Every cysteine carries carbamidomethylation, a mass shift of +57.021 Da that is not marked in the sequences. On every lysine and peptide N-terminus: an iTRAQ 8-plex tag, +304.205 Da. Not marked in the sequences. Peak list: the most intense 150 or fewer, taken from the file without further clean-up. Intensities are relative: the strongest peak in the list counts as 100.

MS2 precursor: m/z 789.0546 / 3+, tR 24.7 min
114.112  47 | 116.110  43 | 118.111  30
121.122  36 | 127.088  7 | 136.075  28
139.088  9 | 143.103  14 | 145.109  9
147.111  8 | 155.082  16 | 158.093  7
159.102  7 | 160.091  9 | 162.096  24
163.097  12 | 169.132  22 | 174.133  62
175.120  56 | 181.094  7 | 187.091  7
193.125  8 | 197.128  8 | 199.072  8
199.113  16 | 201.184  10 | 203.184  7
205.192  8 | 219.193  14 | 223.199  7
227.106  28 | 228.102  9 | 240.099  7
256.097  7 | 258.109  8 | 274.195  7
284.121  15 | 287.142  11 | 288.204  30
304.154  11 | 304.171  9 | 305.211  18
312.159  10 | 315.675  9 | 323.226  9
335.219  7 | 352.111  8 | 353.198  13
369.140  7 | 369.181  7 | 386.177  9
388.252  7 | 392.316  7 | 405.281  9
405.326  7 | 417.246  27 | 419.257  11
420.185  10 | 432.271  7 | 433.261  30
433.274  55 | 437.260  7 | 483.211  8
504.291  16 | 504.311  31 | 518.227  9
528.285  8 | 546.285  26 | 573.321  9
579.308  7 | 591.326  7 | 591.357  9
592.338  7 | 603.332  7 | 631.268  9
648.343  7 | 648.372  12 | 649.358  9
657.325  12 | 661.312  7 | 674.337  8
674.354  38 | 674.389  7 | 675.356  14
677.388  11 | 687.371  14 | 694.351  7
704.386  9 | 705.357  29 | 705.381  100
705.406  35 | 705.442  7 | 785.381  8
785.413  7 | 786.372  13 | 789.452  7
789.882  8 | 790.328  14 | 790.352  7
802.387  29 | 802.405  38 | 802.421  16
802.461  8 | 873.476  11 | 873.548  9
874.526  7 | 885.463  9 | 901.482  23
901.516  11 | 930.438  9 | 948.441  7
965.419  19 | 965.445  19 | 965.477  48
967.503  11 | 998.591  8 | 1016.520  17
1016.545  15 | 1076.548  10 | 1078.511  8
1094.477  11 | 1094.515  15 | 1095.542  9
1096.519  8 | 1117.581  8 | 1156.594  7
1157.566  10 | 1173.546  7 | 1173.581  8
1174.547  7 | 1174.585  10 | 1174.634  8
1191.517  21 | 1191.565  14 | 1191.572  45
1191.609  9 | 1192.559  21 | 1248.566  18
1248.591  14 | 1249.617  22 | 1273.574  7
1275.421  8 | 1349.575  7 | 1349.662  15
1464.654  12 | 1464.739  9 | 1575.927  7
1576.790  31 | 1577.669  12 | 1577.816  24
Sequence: QASGGPVDTGPEYQQELER - 0.99
Molecular formula: C93[13C]7H157N28[15N]O37
Theoretical neutral mass: 2364.1500 Da
Precursor error: -3.4 ppm
Bond coverage: 16 of 18
Protein match: ATP synthase peripheral stalk subunit F6, mitochondrial (ATP5PF, A0ABI7YEX0)
Observed mass: 2364.142 Da
Labelled peaks:
ion	m/z
tag reporter	114.11
tag reporter	116.11
tag reporter	118.11
tag reporter	121.12
Y immonium	136.08
y1-NH3	158.09
y1	175.12
intact tag	305.21
internal PVD	312.16
a1	405.28
y3	417.25
b1	433.27
b2	504.31
internal PEYQ	518.23
y4-H2O	528.29
y4	546.29
b3-H2O	573.32
b4	648.37
y5-NH3	657.33
y5	674.35
y5 M+1	675.36
a5	677.39
b5-H2O	687.37
b5	705.38
y6-NH3	785.38
b6-NH3	785.41
y6	802.41
b6	802.42
b7	901.52
y7-NH3	948.44
y7	965.48
b8	1016.52
y8	1094.52
b9	1117.58
b10-H2O	1156.59
b10-NH3	1157.57
y9-H2O	1173.55
y9-NH3	1174.55
b10	1174.59
y9	1191.57
y10	1248.59
y11	1349.66
y12	1464.65

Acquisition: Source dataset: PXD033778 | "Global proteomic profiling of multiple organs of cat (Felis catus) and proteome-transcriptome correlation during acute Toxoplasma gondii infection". Source organism: Felis catus. The sample: time: 7 days post-infection. Protease for the digest: trypsin. Acquired on TripleTOF 5600.